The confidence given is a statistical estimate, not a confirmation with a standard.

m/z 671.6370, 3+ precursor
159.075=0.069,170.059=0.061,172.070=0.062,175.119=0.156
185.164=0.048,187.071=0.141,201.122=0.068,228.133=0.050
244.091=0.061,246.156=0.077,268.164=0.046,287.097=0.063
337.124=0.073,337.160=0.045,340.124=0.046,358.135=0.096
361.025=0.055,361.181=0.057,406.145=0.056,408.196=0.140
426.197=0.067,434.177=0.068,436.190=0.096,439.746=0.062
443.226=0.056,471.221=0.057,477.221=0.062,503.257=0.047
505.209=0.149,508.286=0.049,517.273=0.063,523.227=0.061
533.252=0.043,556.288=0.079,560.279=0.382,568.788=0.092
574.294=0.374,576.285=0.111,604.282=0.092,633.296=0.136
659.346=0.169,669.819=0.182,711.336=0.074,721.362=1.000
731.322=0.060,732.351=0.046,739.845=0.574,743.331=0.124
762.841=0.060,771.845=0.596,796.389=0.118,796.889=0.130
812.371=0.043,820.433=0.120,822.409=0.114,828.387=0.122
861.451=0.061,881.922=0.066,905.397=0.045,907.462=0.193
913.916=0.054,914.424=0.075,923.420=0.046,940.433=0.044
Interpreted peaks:
175.119: y1 +R
508.286: y4 +FVS
439.746: y7++ +VRD
568.788: y9++ +EE
669.819: y11++ +SD
743.331: y12++ +M[Oxidation]
771.845: y13++ +G
828.387: y14++ +L
913.916: y16++ +GN
187.071: b2 +AD
244.091: b3 +G
358.135: b4 +N
471.221: b5 +L
861.451: y7-NH3
560.279: y9-NH3++
711.336: y12-CH4SO++
739.845: y13-CH4SO++
762.841: y13-H2O++
796.389: y14-CH4SO++
881.922: y16-CH4SO++
905.397: y16-NH3++
340.124: b4-H2O
159.075: a2
443.226: a5
287.097: internal-DGN
796.889: y14-CH4SO++ isotope
914.424: y16++ isotope
Candidate: ADGNLGM[Oxidation]SDEEVRDFVSR (favoured, 75%)
Neutral mass: 2011.889 Da

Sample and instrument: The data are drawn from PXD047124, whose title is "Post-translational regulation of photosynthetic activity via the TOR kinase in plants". The sample was prepared from Nicotiana benthamiana. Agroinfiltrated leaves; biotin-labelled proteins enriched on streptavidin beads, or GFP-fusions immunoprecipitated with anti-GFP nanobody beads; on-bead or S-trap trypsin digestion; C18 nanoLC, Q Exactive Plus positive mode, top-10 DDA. Recorded for this sample: material: leaf; treatment: biotin labelling; time: 2 h; extract: streptavidin enrichment of biotinylated proteins. The peptides come from proteins digested with trypsin. The experiment used HCD for fragmentation.